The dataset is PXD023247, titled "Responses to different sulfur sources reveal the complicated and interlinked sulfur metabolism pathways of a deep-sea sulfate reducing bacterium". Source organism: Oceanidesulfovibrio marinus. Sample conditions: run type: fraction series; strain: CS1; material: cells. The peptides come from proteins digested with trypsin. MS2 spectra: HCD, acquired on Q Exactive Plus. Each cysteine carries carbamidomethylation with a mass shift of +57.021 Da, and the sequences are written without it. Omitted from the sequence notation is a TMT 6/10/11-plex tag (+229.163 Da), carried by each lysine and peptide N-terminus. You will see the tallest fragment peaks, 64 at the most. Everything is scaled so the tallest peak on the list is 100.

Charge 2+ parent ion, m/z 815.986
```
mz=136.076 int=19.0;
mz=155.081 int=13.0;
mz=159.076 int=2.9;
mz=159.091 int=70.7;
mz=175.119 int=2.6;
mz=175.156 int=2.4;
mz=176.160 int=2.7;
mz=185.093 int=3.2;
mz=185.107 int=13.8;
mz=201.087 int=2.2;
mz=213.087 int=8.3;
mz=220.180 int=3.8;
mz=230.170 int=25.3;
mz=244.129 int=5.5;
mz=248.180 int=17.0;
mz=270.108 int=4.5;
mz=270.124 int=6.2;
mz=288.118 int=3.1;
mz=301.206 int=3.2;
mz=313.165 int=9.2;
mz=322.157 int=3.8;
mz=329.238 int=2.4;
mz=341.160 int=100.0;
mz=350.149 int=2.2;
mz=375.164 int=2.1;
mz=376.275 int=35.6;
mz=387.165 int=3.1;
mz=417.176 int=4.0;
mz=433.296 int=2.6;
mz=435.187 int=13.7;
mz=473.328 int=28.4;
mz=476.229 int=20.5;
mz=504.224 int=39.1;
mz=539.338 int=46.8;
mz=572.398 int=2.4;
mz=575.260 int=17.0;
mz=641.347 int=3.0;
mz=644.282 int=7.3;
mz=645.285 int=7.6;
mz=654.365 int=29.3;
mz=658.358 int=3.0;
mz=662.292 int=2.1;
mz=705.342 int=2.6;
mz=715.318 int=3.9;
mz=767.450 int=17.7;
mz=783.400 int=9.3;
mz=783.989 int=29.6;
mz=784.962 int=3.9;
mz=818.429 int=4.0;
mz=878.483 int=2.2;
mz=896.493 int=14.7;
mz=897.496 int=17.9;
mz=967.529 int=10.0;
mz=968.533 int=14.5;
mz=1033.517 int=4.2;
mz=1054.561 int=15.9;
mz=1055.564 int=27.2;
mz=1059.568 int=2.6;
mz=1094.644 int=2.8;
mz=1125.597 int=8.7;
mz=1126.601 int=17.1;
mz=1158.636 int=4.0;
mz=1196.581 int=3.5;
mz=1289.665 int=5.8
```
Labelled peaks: y(1) 376.275, y(2) 473.328, intact tag 230.170, b(10) 1158.636, b(6) 818.429, b(1) 301.206, b(5)-CH4SO 641.347, b(10)-CH4SO 1094.644, b(5) 705.342, b(9) 1059.568, y(3) 572.398
Top hit: AAM[Oxidation]ADIGLAVPK (very likely)
Mods: oxidation on M3
Formula: C67[13C]8H129N15[15N]2O20S
Intensity explained: 14%
Bonds covered: 6 of 11
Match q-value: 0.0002
Organism: Oceanidesulfovibrio marinus
Measured neutral mass: 1629.957 Da
Stretches of unproven order: A2-D5, G7-A9